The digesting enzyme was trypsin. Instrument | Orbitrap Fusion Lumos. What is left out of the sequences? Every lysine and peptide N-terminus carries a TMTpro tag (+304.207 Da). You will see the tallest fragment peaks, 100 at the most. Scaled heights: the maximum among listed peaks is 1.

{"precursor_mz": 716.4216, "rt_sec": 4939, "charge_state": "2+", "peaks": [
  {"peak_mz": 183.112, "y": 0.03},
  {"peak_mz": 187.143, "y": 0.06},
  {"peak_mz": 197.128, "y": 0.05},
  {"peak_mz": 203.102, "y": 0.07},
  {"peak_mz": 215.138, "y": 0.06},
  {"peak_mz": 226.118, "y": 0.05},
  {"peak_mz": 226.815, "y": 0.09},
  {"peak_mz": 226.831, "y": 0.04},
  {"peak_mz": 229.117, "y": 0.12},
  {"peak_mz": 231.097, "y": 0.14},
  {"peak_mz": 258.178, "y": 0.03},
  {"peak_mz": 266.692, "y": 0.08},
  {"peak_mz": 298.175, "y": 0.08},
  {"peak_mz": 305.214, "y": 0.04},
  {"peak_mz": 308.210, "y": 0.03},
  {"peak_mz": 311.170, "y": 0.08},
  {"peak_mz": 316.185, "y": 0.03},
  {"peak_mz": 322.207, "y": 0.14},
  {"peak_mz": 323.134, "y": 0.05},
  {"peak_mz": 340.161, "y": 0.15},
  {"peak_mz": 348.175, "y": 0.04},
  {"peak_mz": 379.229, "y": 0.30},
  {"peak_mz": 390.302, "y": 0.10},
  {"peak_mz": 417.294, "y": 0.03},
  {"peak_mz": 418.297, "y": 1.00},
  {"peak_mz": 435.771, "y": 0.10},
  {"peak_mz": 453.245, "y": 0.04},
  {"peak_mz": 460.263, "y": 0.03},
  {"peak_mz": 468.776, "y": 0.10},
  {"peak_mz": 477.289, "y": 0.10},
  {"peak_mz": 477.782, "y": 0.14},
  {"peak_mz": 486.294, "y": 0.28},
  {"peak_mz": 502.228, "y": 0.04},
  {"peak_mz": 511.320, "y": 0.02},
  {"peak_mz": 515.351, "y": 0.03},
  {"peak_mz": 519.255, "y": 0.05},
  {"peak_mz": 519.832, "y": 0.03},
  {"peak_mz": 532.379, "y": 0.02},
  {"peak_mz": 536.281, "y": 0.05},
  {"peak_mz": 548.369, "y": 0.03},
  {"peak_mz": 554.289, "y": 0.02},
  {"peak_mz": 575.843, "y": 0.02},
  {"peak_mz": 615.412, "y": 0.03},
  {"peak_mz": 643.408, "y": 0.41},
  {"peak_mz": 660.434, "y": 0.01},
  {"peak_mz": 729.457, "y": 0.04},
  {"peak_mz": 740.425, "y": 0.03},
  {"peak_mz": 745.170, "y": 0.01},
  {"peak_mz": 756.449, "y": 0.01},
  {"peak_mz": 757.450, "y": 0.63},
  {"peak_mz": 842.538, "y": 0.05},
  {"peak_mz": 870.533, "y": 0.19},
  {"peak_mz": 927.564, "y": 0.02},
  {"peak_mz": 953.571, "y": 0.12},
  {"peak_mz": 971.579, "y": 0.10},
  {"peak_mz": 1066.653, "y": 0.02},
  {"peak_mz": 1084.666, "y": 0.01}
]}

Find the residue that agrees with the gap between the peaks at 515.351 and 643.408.
The gap is 128.057, which matches glutamine (Q), residue mass 128.059.

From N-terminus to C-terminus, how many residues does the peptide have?
Number of residues: 10.

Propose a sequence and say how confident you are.
LPQNITLTEV
Confidence in the match: 99%

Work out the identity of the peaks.
y3 348.175, b1 418.297, b2 515.351, b3 643.408, b4 757.450, b5 870.533, b6 971.579, b7 1084.666, y2-H2O 229.117, b4-NH3 740.425, b6-H2O 953.571, b7-H2O 1066.653, a1 390.302, a3 615.412, a4 729.457, a5 842.538, int(IT-CO) 187.143, int(IT-H2O) 197.128, int(TE-CO) 203.102, int(IT) 215.138, int(PQ) 226.118, int(TE) 231.097, int(TLT-H2O) 298.175, int(TLT) 316.185, int(PQN) 340.161, int(PQNI) 453.245, int(PQNIT) 554.289, tag ion 305.214

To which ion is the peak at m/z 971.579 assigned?
The peak at m/z 971.579 is the ion b6, which here means the first 6 residues (LPQNIT), charge 1+.